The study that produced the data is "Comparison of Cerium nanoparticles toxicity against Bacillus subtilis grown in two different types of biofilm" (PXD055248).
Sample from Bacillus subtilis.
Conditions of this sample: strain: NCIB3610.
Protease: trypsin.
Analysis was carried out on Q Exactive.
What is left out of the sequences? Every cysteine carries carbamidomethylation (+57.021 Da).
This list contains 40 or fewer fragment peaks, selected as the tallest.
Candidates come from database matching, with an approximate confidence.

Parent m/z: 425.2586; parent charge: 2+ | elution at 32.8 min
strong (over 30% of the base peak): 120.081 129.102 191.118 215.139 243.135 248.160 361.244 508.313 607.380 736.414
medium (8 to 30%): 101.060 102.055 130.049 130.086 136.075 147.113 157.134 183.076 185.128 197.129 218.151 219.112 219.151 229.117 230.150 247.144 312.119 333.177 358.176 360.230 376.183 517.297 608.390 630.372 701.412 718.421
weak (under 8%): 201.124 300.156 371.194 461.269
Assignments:
m/z 102.06: imm. E
m/z 120.08: imm. F
m/z 129.10: y1-H2O
m/z 130.09: y1-NH3
m/z 147.11: y1
m/z 201.12: int. EV-CO
m/z 215.14: a2
m/z 219.15: int. VF-CO
m/z 229.12: int. EV
m/z 230.15: y2-H2O
m/z 243.14: b2
m/z 247.14: int. VF
m/z 248.16: y2
m/z 360.23: int. VFL
m/z 361.24: y3
m/z 508.31: y4
m/z 607.38: y5
m/z 718.42: y6-H2O
m/z 736.41: y6
Sequence: IEVFLTK
Conf.: 99%
Formula: C41H68N8O11; Calculated mass: 848.5008 Da; Error: +2.2 ppm; Intensity explained: 70%; Bonds covered: 6 of 6; Precursor neutral mass: 848.503 Da